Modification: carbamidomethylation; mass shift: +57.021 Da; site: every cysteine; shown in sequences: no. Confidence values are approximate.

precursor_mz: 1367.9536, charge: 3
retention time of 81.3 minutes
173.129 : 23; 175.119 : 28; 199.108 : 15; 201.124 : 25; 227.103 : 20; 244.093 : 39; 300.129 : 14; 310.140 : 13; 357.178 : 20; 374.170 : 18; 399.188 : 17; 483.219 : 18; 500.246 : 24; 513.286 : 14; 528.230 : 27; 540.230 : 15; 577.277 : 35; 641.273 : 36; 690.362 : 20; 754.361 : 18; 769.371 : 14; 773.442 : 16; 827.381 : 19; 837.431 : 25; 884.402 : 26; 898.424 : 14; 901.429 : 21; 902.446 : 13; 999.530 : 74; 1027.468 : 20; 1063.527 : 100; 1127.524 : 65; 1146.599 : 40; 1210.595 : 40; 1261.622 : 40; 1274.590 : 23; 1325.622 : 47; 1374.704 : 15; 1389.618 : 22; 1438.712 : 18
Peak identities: 175.119 [y1 +R], 540.230 [y4 +M[+15.9949]M[+15.9949]A], 641.273 [y5 +T], 754.361 [y6 +L], 901.429 [y7 +F], 1127.524 [y9 +PE], 1274.590 [y10 +F], 1389.618 [y11 +D], 201.124 [b2 +SL], 500.246 [b5 +GQN], 827.381 [b8 +PTE], 898.424 [b9 +A], 1027.468 [b10 +E], 577.277 [y5-CH4SO], 690.362 [y6-CH4SO], 837.431 [y7-CH4SO], 884.402 [y7-NH3], 1063.527 [y9-CH4SO], 1210.595 [y10-CH4SO], 1325.622 [y11-CH4SO], 1438.712 [y12-CH4SO], 483.219 [b5-NH3], 173.129 [a2], 244.093 [internal-ADG], 300.129 [internal-GQN], 357.178 [internal-LQD], 374.170 [internal-FPE], 399.188 [internal-PTEA], 528.230 [internal-PTEAE]
Peptide call: SLGQNPTEAELQDMINEVDADGNGTIDFPEFLTM[+15.9949]M[+15.9949]AR
Conf.: very likely, 90%
Formula: C172H269N45O65S3; Precursor mass error: +2.4 ppm; Intensity explained: 75%; Bonds covered: 13 of 36; Organism: Homo sapiens; Neutral mass: 4100.839 Da; Stretches of unproven order: S1-L2, G3-N5, P6-E8, L11-I26, P29-E30, M34-A36

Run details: This sample is of Homo sapiens origin. Recorded for this sample: strain: MDA-MB-468; material: cell lysate; extract: anti-Flag immunopurification, on-bead digest. The proteins had been digested by trypsin. Instrument used: Q Exactive Plus. Fragmentation used: HCD.